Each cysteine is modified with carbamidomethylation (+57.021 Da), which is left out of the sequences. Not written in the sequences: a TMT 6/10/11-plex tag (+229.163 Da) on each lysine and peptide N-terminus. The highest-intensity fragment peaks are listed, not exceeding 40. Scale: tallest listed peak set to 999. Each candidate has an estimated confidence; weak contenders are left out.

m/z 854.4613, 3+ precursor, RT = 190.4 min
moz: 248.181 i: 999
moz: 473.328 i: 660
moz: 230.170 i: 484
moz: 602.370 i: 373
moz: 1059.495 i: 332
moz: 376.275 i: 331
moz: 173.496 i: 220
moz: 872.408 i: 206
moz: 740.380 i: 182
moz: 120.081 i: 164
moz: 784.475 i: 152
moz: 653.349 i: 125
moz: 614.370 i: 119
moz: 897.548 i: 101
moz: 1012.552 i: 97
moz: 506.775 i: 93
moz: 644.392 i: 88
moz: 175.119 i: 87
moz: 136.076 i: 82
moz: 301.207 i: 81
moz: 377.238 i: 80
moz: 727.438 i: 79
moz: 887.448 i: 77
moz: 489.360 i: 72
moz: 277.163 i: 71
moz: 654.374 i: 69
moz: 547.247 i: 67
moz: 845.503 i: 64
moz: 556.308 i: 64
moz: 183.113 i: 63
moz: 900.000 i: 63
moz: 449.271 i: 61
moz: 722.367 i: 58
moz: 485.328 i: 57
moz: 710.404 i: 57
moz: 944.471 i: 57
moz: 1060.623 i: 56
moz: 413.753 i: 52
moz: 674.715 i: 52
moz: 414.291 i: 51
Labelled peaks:
* 120.081 = imm. F
* 230.170 = tag ion
* 376.275 = y1
* 377.238 = b1
* 506.775 = b7(2+)
* 556.308 = b8(2+)
* 602.370 = y3
Top hit: FHLVDGNVSGEFTDLVPEK
Assignment confidence: high
Calculated monoisotopic mass: 2560.3579 Da
Explained intensity: 25%
Backbone bonds with an ion: 5 of 18

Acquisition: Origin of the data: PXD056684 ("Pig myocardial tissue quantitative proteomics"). The origin of the sample is Sus scrofa domesticus. The sample: strain: Large White; material: myocardial tissue. Protease for the digest: trypsin. Data were collected with HCD fragmentation on Orbitrap Fusion.